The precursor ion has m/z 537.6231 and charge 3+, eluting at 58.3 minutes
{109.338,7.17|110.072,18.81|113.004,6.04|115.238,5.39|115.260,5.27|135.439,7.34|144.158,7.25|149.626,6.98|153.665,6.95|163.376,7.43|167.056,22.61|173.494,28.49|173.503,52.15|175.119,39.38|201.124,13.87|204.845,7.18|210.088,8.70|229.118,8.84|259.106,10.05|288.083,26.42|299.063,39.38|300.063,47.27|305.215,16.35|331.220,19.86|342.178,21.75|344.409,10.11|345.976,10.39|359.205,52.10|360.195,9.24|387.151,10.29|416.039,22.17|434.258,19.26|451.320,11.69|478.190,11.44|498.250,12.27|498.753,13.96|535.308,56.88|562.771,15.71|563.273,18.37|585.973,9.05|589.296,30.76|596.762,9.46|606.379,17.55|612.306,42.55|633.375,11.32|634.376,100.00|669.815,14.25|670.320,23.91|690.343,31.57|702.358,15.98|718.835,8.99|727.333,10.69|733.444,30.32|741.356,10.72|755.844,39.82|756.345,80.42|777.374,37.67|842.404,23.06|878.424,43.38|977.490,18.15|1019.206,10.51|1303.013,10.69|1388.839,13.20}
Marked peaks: 175.119 is y1; 305.215 is intact tag; 342.178 is y3-NH3; 359.205 is y3; 434.258 is b1; 535.308 is b2; 589.296 is y5; 606.379 is a3; 634.376 is b3; 690.343 is y6; 733.444 is b4; 777.374 is y7; 878.424 is y8; 977.490 is y9
Putative peptide: (+304.21)-ETVVTSTTEPSR
Probability correct: 0.99
Modified residues: a TMTpro tag on the N-terminus
Molecular formula: C61[13C]7H116N16[15N]2O26
Calculated mass: 1609.8484 Da
Mass error: -0.6 ppm
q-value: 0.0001
Protein match: Glucosidase 2 subunit beta (Prkcsh, O08795)
Organism: Mus musculus
Observed mass: 1609.847 Da
Order taken from the database: T8-E9, P10-S11

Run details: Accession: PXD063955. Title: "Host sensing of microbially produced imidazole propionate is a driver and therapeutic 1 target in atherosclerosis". The sample analysed here came from Mus musculus. The protease used was trypsin. Mass spectrometer: Orbitrap Fusion. Fragmentation method: HCD.